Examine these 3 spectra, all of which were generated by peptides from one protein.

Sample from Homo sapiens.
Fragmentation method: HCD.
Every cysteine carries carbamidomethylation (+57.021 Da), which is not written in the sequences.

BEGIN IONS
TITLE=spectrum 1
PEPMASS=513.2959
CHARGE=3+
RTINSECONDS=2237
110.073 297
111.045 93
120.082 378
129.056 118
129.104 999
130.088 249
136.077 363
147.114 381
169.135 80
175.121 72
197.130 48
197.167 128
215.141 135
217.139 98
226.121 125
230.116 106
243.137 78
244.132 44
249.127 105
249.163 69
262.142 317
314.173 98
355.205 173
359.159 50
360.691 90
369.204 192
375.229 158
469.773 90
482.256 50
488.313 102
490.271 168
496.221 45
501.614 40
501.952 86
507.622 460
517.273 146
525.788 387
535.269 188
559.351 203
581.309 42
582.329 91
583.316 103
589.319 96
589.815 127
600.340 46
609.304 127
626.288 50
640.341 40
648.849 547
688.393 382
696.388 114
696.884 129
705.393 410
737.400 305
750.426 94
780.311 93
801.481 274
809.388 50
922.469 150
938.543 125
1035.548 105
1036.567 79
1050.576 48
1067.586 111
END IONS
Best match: KLTQEHIEALLDK
Estimated confidence: 99%
Also possible: none close
Assigned peaks: [(110.073, "Imm-H"), (129.104, "y(1)-H2O"), (130.088, "y(1)-NH3"), (147.114, "y(1)"), (197.130, "LT-H2O internal"), (215.141, "LT internal"), (230.116, "TQ internal"), (243.137, "IE internal"), (244.132, "y(2)-H2O"), (262.142, "y(2)"), (314.173, "IEA internal"), (359.159, "TQE internal"), (360.691, "b(6)-NH3 2+"), (369.204, "b(6) 2+"), (375.229, "y(3)"), (469.773, "y(8) 2+"), (488.313, "y(4)"), (490.271, "b(8) 2+"), (496.221, "TQEH internal"), (507.622, "parent-NH3 3+"), (517.273, "b(9)-NH3 2+"), (525.788, "b(9) 2+"), (559.351, "y(5)"), (582.329, "b(10) 2+"), (583.316, "b(5)-NH3"), (589.319, "y(10)-H2O 2+"), (589.815, "y(10)-NH3 2+"), (600.340, "b(5)"), (640.341, "y(11)-NH3 2+"), (648.849, "y(11) 2+"), (688.393, "y(6)"), (696.388, "b(12) 2+"), (696.884, "y(12)-NH3 2+"), (705.393, "y(12) 2+"), (737.400, "b(6)"), (801.481, "y(7)"), (938.543, "y(8)"), (1050.576, "b(9)"), (1067.586, "y(9)")]

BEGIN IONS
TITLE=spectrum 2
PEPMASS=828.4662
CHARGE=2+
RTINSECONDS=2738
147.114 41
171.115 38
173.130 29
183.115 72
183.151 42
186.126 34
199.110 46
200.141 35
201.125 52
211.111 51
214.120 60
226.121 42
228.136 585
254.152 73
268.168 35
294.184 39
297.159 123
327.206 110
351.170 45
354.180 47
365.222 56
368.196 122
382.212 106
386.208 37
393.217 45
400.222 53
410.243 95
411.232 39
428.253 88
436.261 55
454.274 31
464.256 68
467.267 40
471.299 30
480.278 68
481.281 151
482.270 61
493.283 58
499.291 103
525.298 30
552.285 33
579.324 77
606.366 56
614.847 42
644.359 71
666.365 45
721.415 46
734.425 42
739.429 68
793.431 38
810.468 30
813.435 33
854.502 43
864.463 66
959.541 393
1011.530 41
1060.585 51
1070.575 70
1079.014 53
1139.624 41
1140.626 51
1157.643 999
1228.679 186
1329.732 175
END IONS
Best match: LNVTAPTPQQLQAFK
Estimated confidence: 99%
Also possible: none close
Assigned peaks: [(147.114, "y(1)"), (171.115, "PT-CO internal"), (173.130, "VT-CO internal"), (183.115, "VT-H2O internal"), (186.126, "NV-CO internal"), (199.110, "PT internal"), (200.141, "a(2)"), (201.125, "VT internal"), (211.111, "b(2)-NH3"), (214.120, "NV internal"), (226.121, "PQ internal"), (228.136, "b(2)"), (294.184, "y(2)"), (327.206, "b(3)"), (354.180, "PQQ internal"), (365.222, "y(3)"), (386.208, "NVTA internal"), (410.243, "b(4)-H2O"), (411.232, "b(4)-NH3"), (428.253, "b(4)"), (467.267, "PQQL internal"), (471.299, "a(5)"), (480.278, "y(8) 2+"), (481.281, "b(5)-H2O"), (482.270, "b(5)-NH3"), (493.283, "y(4)"), (499.291, "b(5)"), (552.285, "PTPQQ internal"), (579.324, "y(10) 2+"), (606.366, "y(5)"), (614.847, "y(11) 2+"), (666.365, "PQQLQA internal"), (734.425, "y(6)"), (959.541, "y(8)"), (1060.585, "y(9)"), (1139.624, "y(10)-H2O"), (1140.626, "y(10)-H2O isotope"), (1157.643, "y(10)"), (1228.679, "y(11)"), (1329.732, "y(12)")]

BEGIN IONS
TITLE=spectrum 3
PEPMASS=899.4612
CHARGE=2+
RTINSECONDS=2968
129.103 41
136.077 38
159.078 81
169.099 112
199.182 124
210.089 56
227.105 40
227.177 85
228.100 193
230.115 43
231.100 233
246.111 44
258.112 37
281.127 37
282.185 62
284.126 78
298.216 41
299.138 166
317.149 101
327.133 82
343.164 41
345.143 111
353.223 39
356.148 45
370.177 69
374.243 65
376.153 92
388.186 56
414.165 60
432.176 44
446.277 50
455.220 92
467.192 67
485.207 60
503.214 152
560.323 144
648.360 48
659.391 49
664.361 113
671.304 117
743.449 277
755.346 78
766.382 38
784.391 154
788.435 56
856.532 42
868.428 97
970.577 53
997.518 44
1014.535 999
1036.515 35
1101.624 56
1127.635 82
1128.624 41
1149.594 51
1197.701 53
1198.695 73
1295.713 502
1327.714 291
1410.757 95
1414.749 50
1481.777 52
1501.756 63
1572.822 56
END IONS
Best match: ASSAADPAIPEEVWNIK
Estimated confidence: 99%
Also possible: none close
Assigned peaks: [(129.103, "y(1)-H2O"), (159.078, "b(2)"), (169.099, "PA internal"), (227.105, "PE internal"), (228.100, "b(3)-H2O"), (230.115, "SAA internal"), (246.111, "b(3)"), (258.112, "AAD internal"), (282.185, "PAI internal"), (284.126, "ADP internal"), (299.138, "b(4)-H2O"), (317.149, "b(4)"), (345.143, "SAAD internal"), (356.148, "PEE internal"), (370.177, "b(5)-H2O"), (374.243, "y(3)"), (388.186, "b(5)"), (455.220, "PEEV internal"), (485.207, "b(6)-H2O"), (503.214, "b(6)"), (560.323, "y(4)"), (648.360, "y(11) 2+"), (659.391, "y(5)"), (671.304, "b(8)"), (755.346, "PEEVWN internal"), (766.382, "b(9)-H2O"), (784.391, "b(9)"), (788.435, "y(6)"), (1014.535, "y(8)"), (1295.713, "y(11)"), (1481.777, "y(13)")]

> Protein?
Serine/threonine-protein kinase B-raf (BRAF, P15056).

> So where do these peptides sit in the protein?
ASSAADPAIPEEVWNIK (35-51), KLTQEHIEALLDK (55-67), LNVTAPTPQQLQAFK (485-499).

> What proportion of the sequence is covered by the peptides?
Sequence coverage: 45/766 residues, 6%.